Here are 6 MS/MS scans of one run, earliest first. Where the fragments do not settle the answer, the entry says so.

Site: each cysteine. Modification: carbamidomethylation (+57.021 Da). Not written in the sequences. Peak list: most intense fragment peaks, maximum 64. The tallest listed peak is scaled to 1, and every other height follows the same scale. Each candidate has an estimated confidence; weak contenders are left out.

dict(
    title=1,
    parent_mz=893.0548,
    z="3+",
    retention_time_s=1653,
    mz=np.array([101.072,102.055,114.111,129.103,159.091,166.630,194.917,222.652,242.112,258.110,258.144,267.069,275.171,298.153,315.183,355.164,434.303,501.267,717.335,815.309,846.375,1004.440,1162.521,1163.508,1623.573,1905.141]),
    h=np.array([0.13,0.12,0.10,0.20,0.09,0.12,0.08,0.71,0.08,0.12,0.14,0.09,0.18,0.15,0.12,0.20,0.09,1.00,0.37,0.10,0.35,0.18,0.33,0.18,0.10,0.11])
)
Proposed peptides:
#1 WKQEPSEDEQEQGTSAESEPEQK via the M+1 peak (70%)
#2 WKQ[Deamidated]EPSEDEQEQGTSAESEPEQK (5%)
#3 WKQEPSEDEQ[Deamidated]EQGTSAESEPEQK (5%)
#4 WKQEPSEDEQEQ[Deamidated]GTSAESEPEQK (5%)
Protein: Chromodomain-helicase-DNA-binding protein 2 (CHD2, O14647) | Protein positions: 151-173 | Organism: Homo sapiens
Labelled peaks for the leading candidate:
m/z 101.072: Imm-Q
m/z 102.055: Imm-E
m/z 129.103: y1-H2O
m/z 159.091: Imm-W
m/z 258.144: y2-NH3
m/z 275.171: y2
m/z 298.153: b2-NH3
m/z 315.183: b2
m/z 501.267: y4
m/z 717.335: y6
m/z 846.375: y7
m/z 1004.440: y9
m/z 1162.521: y11

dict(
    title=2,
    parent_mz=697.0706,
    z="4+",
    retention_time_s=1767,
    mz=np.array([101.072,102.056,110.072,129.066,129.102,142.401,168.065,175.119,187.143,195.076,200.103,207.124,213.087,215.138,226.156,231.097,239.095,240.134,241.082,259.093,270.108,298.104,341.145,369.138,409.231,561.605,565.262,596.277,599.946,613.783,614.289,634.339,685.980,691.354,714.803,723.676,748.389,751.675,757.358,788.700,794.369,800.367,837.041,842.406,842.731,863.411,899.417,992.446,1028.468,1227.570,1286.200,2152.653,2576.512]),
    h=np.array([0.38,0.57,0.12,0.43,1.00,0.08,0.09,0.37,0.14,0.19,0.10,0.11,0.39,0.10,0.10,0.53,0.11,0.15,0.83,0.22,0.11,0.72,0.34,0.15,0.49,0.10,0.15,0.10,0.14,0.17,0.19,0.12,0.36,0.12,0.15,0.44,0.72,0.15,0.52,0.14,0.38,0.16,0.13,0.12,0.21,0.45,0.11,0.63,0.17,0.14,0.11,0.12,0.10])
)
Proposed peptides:
#1 EEGAQTLEEDRAQTPHEDGGPQPHR via the M+1 peak (90%)
Elemental formula: C113H174N38O45 | Calculated mass: 2783.2495 Da | Protein: E3 ubiquitin-protein ligase TRIM56 (TRIM56, Q9BRZ2) | Protein positions: 429-453 | Organism: Homo sapiens
Labelled peaks:
m/z 101.072: Imm-Q
m/z 102.056: a1
m/z 110.072: Imm-H
m/z 129.066: int(GA)
m/z 175.119: y1
m/z 187.143: int(TL-CO)
m/z 200.103: int(AQ)
m/z 215.138: int(TL)
m/z 231.097: a2
m/z 241.082: b2-H2O
m/z 259.093: b2
m/z 298.104: b3-H2O
m/z 369.138: b4-H2O
m/z 409.231: y3
m/z 561.605: y15+++
m/z 565.262: y10++
m/z 599.946: y16+++
m/z 613.783: y11++
m/z 614.289: y11++ 13C
m/z 634.339: y5
m/z 685.980: y18+++
m/z 691.354: y6
m/z 723.676: y19+++
m/z 748.389: y7
m/z 757.358: y20+++
m/z 842.731: y23+++
m/z 863.411: y8
m/z 899.417: y16++
m/z 992.446: y9
m/z 1028.468: y18++

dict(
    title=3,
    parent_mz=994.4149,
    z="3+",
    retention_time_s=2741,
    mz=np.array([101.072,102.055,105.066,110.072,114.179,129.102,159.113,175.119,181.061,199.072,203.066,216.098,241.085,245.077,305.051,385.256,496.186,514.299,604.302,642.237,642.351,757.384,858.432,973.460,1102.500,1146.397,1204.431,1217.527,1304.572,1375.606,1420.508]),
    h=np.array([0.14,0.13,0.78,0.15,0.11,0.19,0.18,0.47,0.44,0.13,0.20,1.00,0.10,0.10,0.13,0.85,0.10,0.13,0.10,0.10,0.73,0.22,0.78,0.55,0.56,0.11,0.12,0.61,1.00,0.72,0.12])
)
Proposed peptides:
#1 SQSDLDDQHDYDSVASDEDTDQEPLR via the M+1 peak (90%)
Elemental formula: C119H178N34O56 | Calculated mass: 2979.2126 Da | Protein: ARF GTPase-activating protein GIT1 (GIT1, Q9Y2X7) | Protein positions: 373-398 | Organism: Homo sapiens
Labelled peaks:
m/z 101.072: Imm-Q
m/z 102.055: Imm-E
m/z 110.072: Imm-H
m/z 175.119: y1
m/z 199.072: b2-NH3
m/z 203.066: int(SD)
m/z 216.098: b2
m/z 245.077: int(DE)
m/z 385.256: y3
m/z 514.299: y4
m/z 642.351: y5
m/z 757.384: y6
m/z 858.432: y7
m/z 973.460: y8
m/z 1102.500: y9
m/z 1217.527: y10
m/z 1304.572: y11
m/z 1375.606: y12

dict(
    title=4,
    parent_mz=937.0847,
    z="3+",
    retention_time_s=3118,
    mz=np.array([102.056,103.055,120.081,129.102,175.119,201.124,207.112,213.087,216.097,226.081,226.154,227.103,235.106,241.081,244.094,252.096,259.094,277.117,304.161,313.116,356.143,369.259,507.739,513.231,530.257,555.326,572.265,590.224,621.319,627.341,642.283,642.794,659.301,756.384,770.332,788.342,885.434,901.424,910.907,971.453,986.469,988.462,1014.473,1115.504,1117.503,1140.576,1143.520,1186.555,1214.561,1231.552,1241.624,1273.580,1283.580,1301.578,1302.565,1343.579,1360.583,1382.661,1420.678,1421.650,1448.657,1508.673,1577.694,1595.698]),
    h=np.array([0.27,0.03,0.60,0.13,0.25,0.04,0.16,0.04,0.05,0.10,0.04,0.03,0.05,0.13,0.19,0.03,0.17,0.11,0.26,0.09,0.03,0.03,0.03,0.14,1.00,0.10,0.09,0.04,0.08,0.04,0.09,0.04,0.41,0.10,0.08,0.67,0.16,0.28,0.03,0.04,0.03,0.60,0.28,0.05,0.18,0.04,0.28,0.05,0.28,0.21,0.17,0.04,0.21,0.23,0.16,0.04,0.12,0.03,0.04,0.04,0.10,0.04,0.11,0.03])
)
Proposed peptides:
#1 VIREEEEEEASFENESIEEPEER via the M+1 peak (90%)
Elemental formula: C116H178N30O51 | Calculated mass: 2807.2257 Da | Protein: Paraneoplastic antigen Ma2 (PNMA2, Q9UL42) | Protein positions: 330-352 | Organism: Homo sapiens
Labelled peaks:
m/z 102.056: Imm-E
m/z 120.081: Imm-F
m/z 175.119: y1
m/z 201.124: int(SI)
m/z 207.112: int(SF-CO)
m/z 216.097: int(EN-CO)
m/z 226.081: int(EN-H2O)
m/z 227.103: int(EP)
m/z 235.106: int(SF)
m/z 241.081: int(EE-H2O)
m/z 244.094: int(EN)
m/z 259.094: int(EE)
m/z 277.117: int(FE)
m/z 304.161: y2
m/z 356.143: int(EEP)
m/z 369.259: b3
m/z 507.739: b8++
m/z 513.231: y4-NH3
m/z 530.257: y4
m/z 572.265: b9++
m/z 627.341: b5
m/z 642.283: y5-NH3
m/z 642.794: b11-NH3++
m/z 659.301: y5
m/z 756.384: b6
m/z 770.332: y6-H2O
m/z 788.342: y6
m/z 885.434: b7
m/z 901.424: y7
m/z 910.907: b15++
m/z 988.462: y8
m/z 1014.473: b8
m/z 1117.503: y9
m/z 1143.520: b9
m/z 1186.555: a10
m/z 1214.561: b10
m/z 1231.552: y10
m/z 1283.580: b11-H2O
m/z 1301.578: b11
m/z 1343.579: y11-NH3
m/z 1360.583: y11
m/z 1448.657: b12
m/z 1577.694: b13

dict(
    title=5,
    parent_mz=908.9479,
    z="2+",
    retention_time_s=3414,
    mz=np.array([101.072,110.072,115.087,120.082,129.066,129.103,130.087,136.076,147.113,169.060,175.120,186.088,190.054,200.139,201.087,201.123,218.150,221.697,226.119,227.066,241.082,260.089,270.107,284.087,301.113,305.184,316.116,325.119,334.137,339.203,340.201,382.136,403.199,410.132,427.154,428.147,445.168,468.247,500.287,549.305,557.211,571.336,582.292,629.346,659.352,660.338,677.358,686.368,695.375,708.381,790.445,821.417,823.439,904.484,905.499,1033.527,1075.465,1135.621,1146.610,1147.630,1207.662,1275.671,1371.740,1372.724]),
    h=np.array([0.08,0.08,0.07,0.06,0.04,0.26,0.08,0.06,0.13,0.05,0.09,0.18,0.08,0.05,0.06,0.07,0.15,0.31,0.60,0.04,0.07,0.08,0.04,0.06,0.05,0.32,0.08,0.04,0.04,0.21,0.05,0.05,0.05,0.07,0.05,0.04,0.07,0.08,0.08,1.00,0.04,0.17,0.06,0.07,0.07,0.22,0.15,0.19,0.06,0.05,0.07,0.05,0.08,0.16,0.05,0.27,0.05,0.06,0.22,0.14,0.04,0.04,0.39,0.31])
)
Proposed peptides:
#1 GQDGSPQIENIQPFSAK via the M+1 peak (90%)
Elemental formula: C78H122N22O28 | Calculated mass: 1814.8799 Da | Protein: Signal transducer and activator of transcription 6 (STAT6, P42226) | Protein positions: 579-595 | Organism: Homo sapiens
Labelled peaks:
m/z 101.072: Imm-Q
m/z 120.082: Imm-F
m/z 129.103: y1-H2O
m/z 130.087: y1-NH3
m/z 147.113: y1
m/z 169.060: b2-NH3
m/z 186.088: b2
m/z 200.139: y2-H2O
m/z 201.123: y2-NH3
m/z 218.150: y2
m/z 226.119: int(PQ)
m/z 260.089: int(DGS)
m/z 284.087: b3-NH3
m/z 301.113: b3
m/z 305.184: y3
m/z 339.203: int(PQI)
m/z 403.199: int(PFSA)
m/z 427.154: b5-H2O
m/z 428.147: b5-NH3
m/z 445.168: b5
m/z 468.247: int(PQIE)
m/z 549.305: y5
m/z 582.292: int(PQIEN)
m/z 659.352: y6-H2O
m/z 660.338: y6-NH3
m/z 677.358: y6
m/z 686.368: y12++
m/z 695.375: int(PQIENI)
m/z 790.445: y7
m/z 904.484: y8
m/z 1033.527: y9
m/z 1146.610: y10
m/z 1371.740: y12

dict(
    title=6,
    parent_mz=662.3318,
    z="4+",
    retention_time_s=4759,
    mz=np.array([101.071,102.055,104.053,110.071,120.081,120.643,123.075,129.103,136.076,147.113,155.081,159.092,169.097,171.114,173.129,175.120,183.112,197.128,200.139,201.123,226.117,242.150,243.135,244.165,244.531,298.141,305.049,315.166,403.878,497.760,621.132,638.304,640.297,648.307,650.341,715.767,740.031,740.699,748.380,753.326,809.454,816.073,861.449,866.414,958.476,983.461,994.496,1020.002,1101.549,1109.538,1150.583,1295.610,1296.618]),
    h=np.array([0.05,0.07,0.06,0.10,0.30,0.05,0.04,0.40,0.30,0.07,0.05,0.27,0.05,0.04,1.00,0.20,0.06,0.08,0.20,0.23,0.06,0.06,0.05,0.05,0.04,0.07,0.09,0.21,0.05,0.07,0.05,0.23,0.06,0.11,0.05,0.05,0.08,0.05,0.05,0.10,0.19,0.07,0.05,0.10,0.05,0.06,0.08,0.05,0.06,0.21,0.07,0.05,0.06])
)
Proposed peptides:
#1 SINLPRPDN[Deamidated]ETLWDKLDHYYR (60%)
#2 SINLPRPDNETLWDKLDHYYR via the M+1 peak (35%)
The 1 Da shift has two readings: isotope or deamidation.
Protein: Phosphorylase b kinase regulatory subunit beta (PHKB, Q93100) | Protein positions: 34-54 | Organism: Homo sapiens
Labelled peaks for the leading candidate:
m/z 102.055: Imm-E
m/z 110.071: Imm-H
m/z 136.076: Imm-Y
m/z 159.092: Imm-W
m/z 173.129: a2
m/z 175.120: y1
m/z 183.112: b2-H2O
m/z 201.123: b2
m/z 298.141: b3-NH3
m/z 315.166: b3
m/z 497.760: y7++
m/z 638.304: y4
m/z 648.307: y9++
m/z 753.326: y5
m/z 816.073: y19+++
m/z 866.414: y6
m/z 983.461: y15++
m/z 994.496: y7
m/z 1109.538: y8
m/z 1295.610: y9
m/z 1296.618: y9 13C

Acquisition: The biological source of the sample is Homo sapiens. Recorded for this sample: material: kidney tissue; method: LC-MS/MS, Q Exactive HF. The peptides come from proteins digested with trypsin. Fragmented by HCD.